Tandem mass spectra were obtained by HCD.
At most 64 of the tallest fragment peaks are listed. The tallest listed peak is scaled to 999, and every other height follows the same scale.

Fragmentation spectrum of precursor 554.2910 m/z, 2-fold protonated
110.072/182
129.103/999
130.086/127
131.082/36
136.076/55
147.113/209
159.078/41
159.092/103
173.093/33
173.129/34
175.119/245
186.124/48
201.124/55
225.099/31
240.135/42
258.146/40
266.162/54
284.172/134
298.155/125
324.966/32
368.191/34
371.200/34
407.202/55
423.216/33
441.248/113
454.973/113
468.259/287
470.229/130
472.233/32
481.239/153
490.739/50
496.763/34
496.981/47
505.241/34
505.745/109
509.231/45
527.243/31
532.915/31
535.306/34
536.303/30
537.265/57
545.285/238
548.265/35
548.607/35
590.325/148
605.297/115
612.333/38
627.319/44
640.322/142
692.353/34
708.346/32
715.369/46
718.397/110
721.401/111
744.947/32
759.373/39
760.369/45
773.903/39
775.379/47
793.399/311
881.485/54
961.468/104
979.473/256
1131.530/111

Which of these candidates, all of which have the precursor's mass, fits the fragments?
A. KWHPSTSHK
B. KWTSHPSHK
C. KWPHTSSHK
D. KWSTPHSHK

KWTSHPSHK, labeled B. Matching b and y ions: 7 for A, 10 for B, 7 for C and 7 for D.

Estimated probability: 99%
Peak annotations:
| m/z | ion |
|---|---|
| 110.07 | imm(H) |
| 129.10 | y1-H2O |
| 130.09 | y1-NH3 |
| 147.11 | y1 |
| 159.09 | imm(W) |
| 225.10 | internal SH |
| 266.16 | y2-H2O |
| 284.17 | y2 |
| 298.16 | b2-NH3 |
| 371.20 | y3 |
| 468.26 | y4 |
| 472.23 | b8-H2O^2 |
| 481.24 | b8^2 |
| 545.29 | precursor-H2O^2 |
| 640.32 | b5 |
| 692.35 | y6 |
| 775.38 | y7-H2O |
| 793.40 | y7 |
| 961.47 | b8 |
| 979.47 | y8 |